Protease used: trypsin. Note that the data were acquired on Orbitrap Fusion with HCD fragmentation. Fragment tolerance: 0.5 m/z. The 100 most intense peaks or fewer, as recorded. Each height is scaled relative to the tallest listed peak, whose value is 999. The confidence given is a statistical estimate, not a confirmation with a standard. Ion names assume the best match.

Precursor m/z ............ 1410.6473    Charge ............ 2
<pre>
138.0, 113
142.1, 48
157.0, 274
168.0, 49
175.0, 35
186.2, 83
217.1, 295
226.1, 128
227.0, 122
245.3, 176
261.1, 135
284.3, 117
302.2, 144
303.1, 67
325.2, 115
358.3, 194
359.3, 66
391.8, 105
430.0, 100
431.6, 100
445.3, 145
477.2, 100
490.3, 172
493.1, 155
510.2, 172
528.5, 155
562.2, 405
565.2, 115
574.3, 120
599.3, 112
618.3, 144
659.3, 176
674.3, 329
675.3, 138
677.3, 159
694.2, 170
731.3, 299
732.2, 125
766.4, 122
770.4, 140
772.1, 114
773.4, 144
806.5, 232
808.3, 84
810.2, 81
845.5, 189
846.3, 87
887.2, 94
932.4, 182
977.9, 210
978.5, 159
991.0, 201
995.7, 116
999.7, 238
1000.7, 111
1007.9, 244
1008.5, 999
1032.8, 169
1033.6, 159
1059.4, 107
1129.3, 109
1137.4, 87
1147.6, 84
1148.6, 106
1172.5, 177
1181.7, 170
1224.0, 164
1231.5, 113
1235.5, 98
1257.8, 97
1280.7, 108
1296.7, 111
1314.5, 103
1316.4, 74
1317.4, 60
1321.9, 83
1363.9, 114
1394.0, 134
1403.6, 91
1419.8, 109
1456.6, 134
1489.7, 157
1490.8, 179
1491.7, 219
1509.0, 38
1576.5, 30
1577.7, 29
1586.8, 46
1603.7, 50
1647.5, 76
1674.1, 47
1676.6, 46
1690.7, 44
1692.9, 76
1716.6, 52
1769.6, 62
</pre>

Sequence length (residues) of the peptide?
27 residues long.

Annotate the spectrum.
y1+ = 175.0, a2+ = 217.1, b2+ = 245.3, b3+ = 358.3, b3+ 13C = 359.3, b4+ = 445.3, y4+ = 490.3, b6-H2O+ = 659.3, y6+ = 674.3, y6+ 13C = 675.3, b6+ = 677.3, y7+ = 731.3, y7+ 13C = 732.2, b7+ = 806.5, y8+ = 845.5, y8+ 13C = 846.3, y9+ = 932.4, y11+ = 1147.6, b12-NH3+ = 1314.5, y15+ = 1489.7, y15+ 13C = 1490.8, y16+ = 1603.7, b16+ = 1674.1, y17+ = 1690.7

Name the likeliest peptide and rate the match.
MIISTMEPQVSNGPTSNTSNGPSSNNR
Certainty: near certain
Other candidates: none in contention

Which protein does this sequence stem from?
ELAV-like protein 4 (Elavl4, Q61701), residues 8 to 34.

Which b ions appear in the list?
b2, b3, b4, b6, b7 and b16.